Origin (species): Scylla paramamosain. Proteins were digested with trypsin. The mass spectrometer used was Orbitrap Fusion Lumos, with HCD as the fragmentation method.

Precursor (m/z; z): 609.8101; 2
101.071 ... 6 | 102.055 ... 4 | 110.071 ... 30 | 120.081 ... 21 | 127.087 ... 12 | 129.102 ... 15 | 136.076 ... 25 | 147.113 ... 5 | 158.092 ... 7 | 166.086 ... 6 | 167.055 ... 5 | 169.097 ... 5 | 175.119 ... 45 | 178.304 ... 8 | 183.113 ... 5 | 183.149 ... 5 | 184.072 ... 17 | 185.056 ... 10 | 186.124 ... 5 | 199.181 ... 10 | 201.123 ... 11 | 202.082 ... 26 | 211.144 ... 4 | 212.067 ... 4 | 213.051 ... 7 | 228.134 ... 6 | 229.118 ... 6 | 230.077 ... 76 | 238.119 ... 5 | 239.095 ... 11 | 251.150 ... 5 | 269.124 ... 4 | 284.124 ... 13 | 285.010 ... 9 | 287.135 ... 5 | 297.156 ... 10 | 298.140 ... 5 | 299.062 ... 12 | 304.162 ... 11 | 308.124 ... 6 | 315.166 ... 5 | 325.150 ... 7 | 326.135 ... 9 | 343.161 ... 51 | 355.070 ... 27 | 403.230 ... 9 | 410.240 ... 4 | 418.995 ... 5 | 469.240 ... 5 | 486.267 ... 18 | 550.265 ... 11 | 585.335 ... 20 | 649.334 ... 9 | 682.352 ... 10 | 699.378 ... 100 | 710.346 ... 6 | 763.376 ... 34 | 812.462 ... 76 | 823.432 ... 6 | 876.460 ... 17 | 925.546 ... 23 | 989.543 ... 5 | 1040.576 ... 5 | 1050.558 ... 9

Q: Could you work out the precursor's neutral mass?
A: That works out to 1217.606 Da: (m/z − 1.00728) × 2.

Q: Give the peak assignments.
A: y1+ = 175.119; y2+ = 304.162; y3+ = 403.230; y4+ = 550.265; y5+ = 649.334; y6+ = 763.376; y7+ = 876.460; y8+ = 989.543; b2+ = 230.077; b3+ = 343.161; y1-NH3+ = 158.092; y2-NH3+ = 287.135; y5-CH4SO+ = 585.335; y6-CH4SO+ = 699.378; y7-CH4SO+ = 812.462; y8-CH4SO+ = 925.546; y8-H2O++ = 486.267; y9-CH4SO+ = 1040.576; b2-H2O+ = 212.067; b2-NH3+ = 213.051; b3-H2O+ = 325.150; b3-NH3+ = 326.135; a2+ = 202.082; a3+ = 315.166; immonium E = 102.055

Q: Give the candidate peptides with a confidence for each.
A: NDLINVM(+15.99)VER (near certain, 99%)

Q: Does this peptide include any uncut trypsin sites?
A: None were missed.